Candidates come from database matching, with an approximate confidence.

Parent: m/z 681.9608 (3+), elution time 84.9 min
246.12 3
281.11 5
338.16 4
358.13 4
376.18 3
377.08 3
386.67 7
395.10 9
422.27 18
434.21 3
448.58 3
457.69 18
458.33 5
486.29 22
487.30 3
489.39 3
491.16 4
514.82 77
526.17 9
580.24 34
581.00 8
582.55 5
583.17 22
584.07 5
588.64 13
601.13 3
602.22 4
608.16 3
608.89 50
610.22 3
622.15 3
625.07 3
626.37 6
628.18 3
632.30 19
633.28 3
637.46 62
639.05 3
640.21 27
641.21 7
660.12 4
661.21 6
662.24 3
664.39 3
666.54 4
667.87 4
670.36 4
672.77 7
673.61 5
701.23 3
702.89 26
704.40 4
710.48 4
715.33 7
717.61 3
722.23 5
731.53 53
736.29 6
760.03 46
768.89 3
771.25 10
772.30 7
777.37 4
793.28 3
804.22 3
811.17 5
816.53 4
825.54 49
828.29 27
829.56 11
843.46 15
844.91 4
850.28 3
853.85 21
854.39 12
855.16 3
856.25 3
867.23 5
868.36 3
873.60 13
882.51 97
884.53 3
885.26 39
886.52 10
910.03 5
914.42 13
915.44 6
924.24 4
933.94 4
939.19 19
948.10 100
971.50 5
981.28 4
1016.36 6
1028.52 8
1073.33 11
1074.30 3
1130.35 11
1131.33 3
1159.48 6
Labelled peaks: 281.11 [y2]; 338.16 [y3]; 395.10 [y4]; 526.17 [y5]; 583.17 [y6]; 640.21 [y7]; 771.25 [y8]; 828.29 [y9]; 885.26 [y10]; 1016.36 [y11]; 1073.33 [y12]; 1130.35 [y13]; 602.22 [b4]; 715.33 [b5]; 843.46 [b7]; 422.27 [b7(2+)]; 914.42 [b8]; 457.69 [b8(2+)]; 971.50 [b9]; 486.29 [b9(2+)]; 1028.52 [b10]; 514.82 [b10(2+)]; 1159.48 [b11]; 580.24 [b11(2+)]; 608.89 [b12(2+)]; 637.46 [b13(2+)]; 702.89 [b14(2+)]; 731.53 [b15(2+)]; 760.03 [b16(2+)]; 825.54 [b17(2+)]; 853.85 [b18(2+)]; 882.51 [b19(2+)]; 948.10 [b20(2+)]; 622.15 [y7-18]; 873.60 [b19-18(2+)]; 886.52 [a8]; 584.07 [y6+i]; 641.21 [y7+i]; 915.44 [b8+i]; 1074.30 [y12+i]; 1131.33 [y13+i]
Shortlist:
- [TMT6plex]-DAADLGAAGGMGGMGGMGGMM (confidence 0.99)
Mods: a TMT 6/10/11-plex tag on the N-terminus | Explained intensity: 77% | Cleavages seen: 16 of 20 | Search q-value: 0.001 | Protein match: Chaperonin GroEL (groEL, P0A6F7) | Protein positions: 528-548

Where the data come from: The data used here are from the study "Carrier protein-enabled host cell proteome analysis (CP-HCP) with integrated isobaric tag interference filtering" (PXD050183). Organism(s): Escherichia coli. Sample details: strain: DH5-alpha; material: cell lysate digest; medium: LB broth. The peptides come from proteins digested with trypsin. Fragment spectra were generated by CID and measured on Orbitrap Fusion. Fragments were measured at unit resolution, so match them within 0.5 m/z.